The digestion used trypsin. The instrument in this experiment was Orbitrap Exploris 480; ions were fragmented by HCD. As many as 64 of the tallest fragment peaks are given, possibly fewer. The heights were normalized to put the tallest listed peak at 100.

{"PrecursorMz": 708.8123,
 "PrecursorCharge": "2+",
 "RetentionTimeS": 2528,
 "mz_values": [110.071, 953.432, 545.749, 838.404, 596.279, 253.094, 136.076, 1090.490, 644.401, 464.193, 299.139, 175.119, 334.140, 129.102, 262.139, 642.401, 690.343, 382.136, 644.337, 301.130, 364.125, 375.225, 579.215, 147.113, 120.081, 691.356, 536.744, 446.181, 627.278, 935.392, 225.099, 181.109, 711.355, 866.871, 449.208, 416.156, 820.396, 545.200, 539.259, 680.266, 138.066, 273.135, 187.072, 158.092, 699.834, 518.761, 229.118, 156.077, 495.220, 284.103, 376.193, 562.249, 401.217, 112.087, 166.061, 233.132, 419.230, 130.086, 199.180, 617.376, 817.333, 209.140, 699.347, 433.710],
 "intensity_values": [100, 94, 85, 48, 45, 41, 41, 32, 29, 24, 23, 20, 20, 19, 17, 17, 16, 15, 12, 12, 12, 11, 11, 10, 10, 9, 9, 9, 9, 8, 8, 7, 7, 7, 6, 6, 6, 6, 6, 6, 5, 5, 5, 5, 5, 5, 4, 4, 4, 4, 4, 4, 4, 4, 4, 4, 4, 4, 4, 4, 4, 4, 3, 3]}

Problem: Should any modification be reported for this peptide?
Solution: Negative.

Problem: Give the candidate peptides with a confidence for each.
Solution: YYHDEIGYNSR, very strong, 99%

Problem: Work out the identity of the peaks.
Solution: y1+ +R 175.119, y3+ +NS 376.193, y4+ +Y 539.259, y5+ +G 596.279, y7+ +EI 838.404, y8+ +D 953.432, y9+ +H 1090.490, y9++ 545.749, y10++ +Y 627.278, b3+ +YYH 464.193, b4+ +D 579.215, y1-NH3+ 158.092, y6-H2O+ 691.356, y7-H2O+ 820.396, y9-H2O++ 536.744, b3-H2O+ 446.181, a2+ 299.139, internal HD-CO 225.099, internal HD 253.094, internal YH-CO 273.135, internal YH 301.130, internal HDE-H2O 364.125, internal HDE 382.136, internal YHD 416.156, internal HDEI 495.220, internal YHDE 545.200, imm(H) 110.071, imm(R-NH3) 112.087, imm(Y) 136.076

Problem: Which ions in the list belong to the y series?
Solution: y1, y3, y4, y5, y7, y8, y9 and y10.